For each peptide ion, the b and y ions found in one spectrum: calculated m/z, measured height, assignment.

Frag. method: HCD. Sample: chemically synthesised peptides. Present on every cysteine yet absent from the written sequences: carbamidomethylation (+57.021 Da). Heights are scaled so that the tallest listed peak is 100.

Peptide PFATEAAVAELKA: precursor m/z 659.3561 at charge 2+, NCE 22
- mz 218.1499 abund 43 = y2
- mz 245.1284 abund 100 = b2
- mz 316.1656 abund 66 = b3
- mz 331.2340 abund 36 = y3
- mz 417.2133 abund 25 = b4
- mz 460.2766 abund 16 = y4
- mz 531.3137 abund 31 = y5
- mz 546.2559 abund 28 = b5
- mz 610.8297 abund 5 = y12 2+
- mz 614.8323 abund 33 = b12 2+
- mz 617.2930 abund 21 = b6
- mz 630.3821 abund 20 = y6
- mz 688.3301 abund 18 = b7
- mz 701.4192 abund 23 = y7
- mz 772.4564 abund 28 = y8
- mz 787.3985 abund 21 = b8
- mz 858.4356 abund 10 = b9
- mz 901.4989 abund 21 = y9
- mz 987.4782 abund 20 = b10
- mz 1002.5466 abund 30 = y10
- mz 1073.5837 abund 62 = y11
- mz 1100.5623 abund 23 = b11
- mz 1220.6521 abund 13 = y12

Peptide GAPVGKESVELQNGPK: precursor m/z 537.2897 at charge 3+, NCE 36
- mz 129.0659 abund 31 = b2
- mz 147.1128 abund 15 = y1
- mz 226.1186 abund 11 = b3
- mz 244.1656 abund 15 = y2
- mz 301.1870 abund 27 = y3
- mz 325.1870 abund 3 = b4
- mz 415.2299 abund 34 = y4
- mz 543.2885 abund 43 = y5
- mz 598.3195 abund 10 = b12 2+
- mz 614.8303 abund 12 = y11 2+
- mz 639.3461 abund 4 = b7
- mz 643.3409 abund 51 = y12 2+
- mz 656.3726 abund 80 = y6
- mz 692.8752 abund 39 = y13 2+
- mz 741.4016 abund 19 = y14 2+
- mz 785.4152 abund 100 = y7
- mz 884.4836 abund 20 = y8
- mz 954.4891 abund 9 = b10
- mz 971.5156 abund 46 = y9
- mz 1100.5582 abund 40 = y10
- mz 1285.6747 abund 4 = y12

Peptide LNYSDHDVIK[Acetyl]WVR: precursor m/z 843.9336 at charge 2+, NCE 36
- mz 175.1190 abund 37 = y1
- mz 228.1343 abund 68 = b2
- mz 274.1874 abund 12 = y2
- mz 391.1976 abund 4 = b3
- mz 460.2667 abund 31 = y3
- mz 547.8089 abund 37 = y8 2+
- mz 630.3722 abund 39 = y4
- mz 648.8384 abund 18 = y10 2+
- mz 730.3701 abund 15 = y11 2+
- mz 743.4563 abund 52 = y5
- mz 787.3915 abund 10 = y12 2+
- mz 842.5247 abund 82 = y6
- mz 845.3424 abund 16 = b7
- mz 944.4108 abund 12 = b8
- mz 957.5516 abund 100 = y7
- mz 1094.6106 abund 67 = y8
- mz 1209.6375 abund 29 = y9
- mz 1227.6005 abund 4 = b10
- mz 1296.6696 abund 45 = y10
- mz 1459.7328 abund 17 = y11

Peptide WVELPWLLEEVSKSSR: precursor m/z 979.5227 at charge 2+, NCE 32
- mz 286.1550 abund 22 = b2
- mz 415.1976 abund 43 = b3
- mz 477.2780 abund 2 = y4
- mz 528.2817 abund 9 = b4
- mz 564.3100 abund 7 = y5
- mz 663.3784 abund 7 = y6
- mz 667.3591 abund 3 = y11 2+
- mz 715.8856 abund 38 = y12 2+
- mz 772.4276 abund 9 = y13 2+
- mz 792.4210 abund 11 = y7
- mz 836.9489 abund 2 = y14 2+
- mz 921.4636 abund 14 = y8
- mz 1034.5476 abund 22 = y9
- mz 1147.6317 abund 13 = y10
- mz 1333.7111 abund 9 = y11
- mz 1430.7638 abund 100 = y12
- mz 1543.8479 abund 7 = y13
- mz 1672.8905 abund 10 = y14

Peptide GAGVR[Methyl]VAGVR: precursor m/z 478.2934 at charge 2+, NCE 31
- mz 129.0659 abund 12 = b2
- mz 175.1190 abund 100 = y1
- mz 186.0873 abund 15 = b3
- mz 274.1874 abund 2 = y2
- mz 285.1557 abund 11 = b4
- mz 331.2088 abund 11 = y3
- mz 336.2192 abund 2 = y6 2+
- mz 341.7034 abund 3 = b8 2+
- mz 385.7534 abund 3 = y7 2+
- mz 391.2376 abund 3 = b9 2+
- mz 402.2459 abund 32 = y4
- mz 414.2641 abund 5 = y8 2+
- mz 455.2725 abund 9 = b5
- mz 501.3144 abund 58 = y5
- mz 554.3409 abund 7 = b6
- mz 625.3780 abund 16 = b7
- mz 682.3995 abund 37 = b8
- mz 781.4679 abund 65 = b9

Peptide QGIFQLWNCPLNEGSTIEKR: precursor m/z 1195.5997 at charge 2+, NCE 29
- mz 175.1190 abund 22 = y1
- mz 299.1714 abund 26 = b3
- mz 303.2139 abund 26 = y2
- mz 432.2565 abund 17 = y3
- mz 446.2398 abund 22 = b4
- mz 545.3406 abund 9 = y4
- mz 574.2984 abund 17 = b5
- mz 646.3882 abund 9 = y5
- mz 687.3824 abund 13 = b6
- mz 790.4418 abund 35 = y7
- mz 852.4121 abund 13 = y14 2+
- mz 873.4617 abund 9 = b7
- mz 908.9542 abund 13 = y15 2+
- mz 919.4843 abund 13 = y8
- mz 972.9835 abund 13 = y16 2+
- mz 987.5047 abund 4 = b8
- mz 1033.5272 abund 22 = y9
- mz 1046.5177 abund 22 = y17 2+
- mz 1103.0597 abund 9 = y18 2+
- mz 1131.5704 abund 17 = y19 2+
- mz 1146.6113 abund 9 = y10
- mz 1243.6641 abund 100 = y11
- mz 1403.6947 abund 52 = y12
- mz 1517.7377 abund 61 = y13
- mz 1703.8170 abund 57 = y14
- mz 1816.9010 abund 26 = y15
- mz 1944.9596 abund 4 = y16

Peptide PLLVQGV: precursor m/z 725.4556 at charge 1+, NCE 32
- mz 118.0863 abund 3 = y1
- mz 211.1441 abund 63 = b2
- mz 303.1663 abund 14 = y3
- mz 324.2282 abund 100 = b3
- mz 402.2347 abund 7 = y4
- mz 423.2966 abund 34 = b4
- mz 515.3188 abund 2 = y5
- mz 551.3552 abund 14 = b5
- mz 608.3766 abund 4 = b6

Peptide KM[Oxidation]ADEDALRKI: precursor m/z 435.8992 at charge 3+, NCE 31
- mz 132.1019 abund 15 = y1
- mz 260.1969 abund 13 = y2
- mz 265.1947 abund 9 = y4 2+
- mz 276.1376 abund 7 = b2
- mz 296.1258 abund 3 = b5 2+
- mz 300.7132 abund 50 = y5 2+
- mz 347.1747 abund 6 = b3
- mz 353.6393 abund 3 = b6 2+
- mz 358.2267 abund 10 = y6 2+
- mz 416.2980 abund 56 = y3
- mz 422.7480 abund 13 = y7 2+
- mz 462.2017 abund 33 = b4
- mz 480.2614 abund 16 = y8 2+
- mz 515.7800 abund 22 = y9 2+
- mz 523.7504 abund 7 = b9 2+
- mz 529.3820 abund 100 = y4
- mz 587.7979 abund 7 = b10 2+
- mz 589.2977 abund 12 = y10 2+
- mz 591.2443 abund 20 = b5
- mz 600.4191 abund 76 = y5
- mz 706.2712 abund 30 = b6
- mz 715.4461 abund 55 = y6
- mz 777.3083 abund 4 = b7
- mz 844.4887 abund 16 = y7
- mz 959.5156 abund 23 = y8
- mz 1030.5527 abund 8 = y9
- mz 1046.4935 abund 3 = b9

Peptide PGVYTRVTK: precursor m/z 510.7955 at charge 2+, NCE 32
- mz 147.1128 abund 12 = y1
- mz 155.0815 abund 79 = b2
- mz 248.1605 abund 8 = y2
- mz 254.1499 abund 37 = b3
- mz 337.6847 abund 5 = b6 2+
- mz 347.2289 abund 2 = y3
- mz 384.2242 abund 3 = y6 2+
- mz 387.2189 abund 5 = b7 2+
- mz 417.2133 abund 3 = b4
- mz 433.7584 abund 9 = y7 2+
- mz 437.7427 abund 8 = b8 2+
- mz 462.2691 abund 15 = y8 2+
- mz 503.3300 abund 6 = y4
- mz 604.3777 abund 28 = y5
- mz 674.3621 abund 6 = b6
- mz 767.4410 abund 86 = y6
- mz 773.4304 abund 6 = b7
- mz 866.5094 abund 34 = y7
- mz 874.4781 abund 8 = b8
- mz 923.5309 abund 100 = y8